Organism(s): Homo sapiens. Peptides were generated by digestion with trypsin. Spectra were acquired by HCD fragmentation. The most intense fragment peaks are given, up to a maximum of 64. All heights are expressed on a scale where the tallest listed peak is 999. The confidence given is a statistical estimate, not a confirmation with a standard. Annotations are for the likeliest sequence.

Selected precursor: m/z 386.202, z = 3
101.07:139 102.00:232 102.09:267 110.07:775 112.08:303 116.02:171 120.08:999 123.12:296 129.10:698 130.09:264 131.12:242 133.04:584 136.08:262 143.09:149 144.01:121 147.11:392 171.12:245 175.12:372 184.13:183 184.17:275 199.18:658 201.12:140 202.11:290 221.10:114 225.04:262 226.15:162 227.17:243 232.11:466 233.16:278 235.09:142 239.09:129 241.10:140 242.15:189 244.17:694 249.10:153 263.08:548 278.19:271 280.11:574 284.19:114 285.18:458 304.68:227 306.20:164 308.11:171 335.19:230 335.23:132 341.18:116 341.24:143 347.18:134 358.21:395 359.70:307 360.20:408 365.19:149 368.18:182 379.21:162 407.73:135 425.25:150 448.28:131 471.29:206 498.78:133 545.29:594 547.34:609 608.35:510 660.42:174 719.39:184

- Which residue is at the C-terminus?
  K, that is, lysine.

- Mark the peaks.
  y1 +K 147.11; y2 +P 244.17; y3 +N 358.21; y4 +I 471.29; y5 +H 608.35; y5++ 304.68; y7++ +LQ 425.25; y8++ +F 498.78; b2 +C[+57.0215]F 308.11; y1-H2O 129.10; y1-NH3 130.09; y2-H2O 226.15; y3-NH3 341.18; y6-NH3 719.39; y6-NH3++ 360.20; a1 133.04; a2 280.11; internal HIN 365.19; internal LQH 379.21; imm Q 101.07; imm H 110.07; imm F 120.08

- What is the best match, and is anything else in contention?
  C[+57.0215]FLQHINPK
Posterior probability: 99%
Not ruled out: none in contention

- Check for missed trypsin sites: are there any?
  Zero missed sites.

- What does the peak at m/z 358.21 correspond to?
  Identity of m/z 358.21: y3 - the last 3 residues (NPK), charge 1+.

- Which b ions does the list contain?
  b2.

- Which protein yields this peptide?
  Protein SPATA31F1 (SPATA31F1, Q6ZU69), residues 1217 to 1225.